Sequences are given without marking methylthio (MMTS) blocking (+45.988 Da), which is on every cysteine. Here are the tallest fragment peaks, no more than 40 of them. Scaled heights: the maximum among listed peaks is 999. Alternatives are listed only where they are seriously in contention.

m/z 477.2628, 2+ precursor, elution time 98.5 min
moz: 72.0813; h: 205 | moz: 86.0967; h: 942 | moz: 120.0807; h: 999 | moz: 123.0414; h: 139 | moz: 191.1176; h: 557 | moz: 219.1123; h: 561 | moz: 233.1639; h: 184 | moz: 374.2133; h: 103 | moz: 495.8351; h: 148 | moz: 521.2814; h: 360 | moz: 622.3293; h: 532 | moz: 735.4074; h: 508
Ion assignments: imm F at 120.08 | imm L/I at 86.10 | b2 at 219.11 | a2 at 191.12 | y5 at 622.33 | y6 at 735.41 | y4 at 521.28 | y3 at 374.21
Candidates: {"AFLTFAQR": 0.99}
Elemental formula: C45H68N12O11; Error: -2.1 ppm; Matched intensity: 87%; Protein match: Essential nuclear protein 1 (ENP1, P38333); Location: 420-427; Taxon: Saccharomyces cerevisiae; Neutral mass: 952.511 Da

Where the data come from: This sample is of Saccharomyces cerevisiae origin. Sample conditions: material: whole cell lysate, affinity pulldown eluate; medium: YPD; time: mid-exponential phase. Enzyme: trypsin. Note that the instrument was Q Exactive.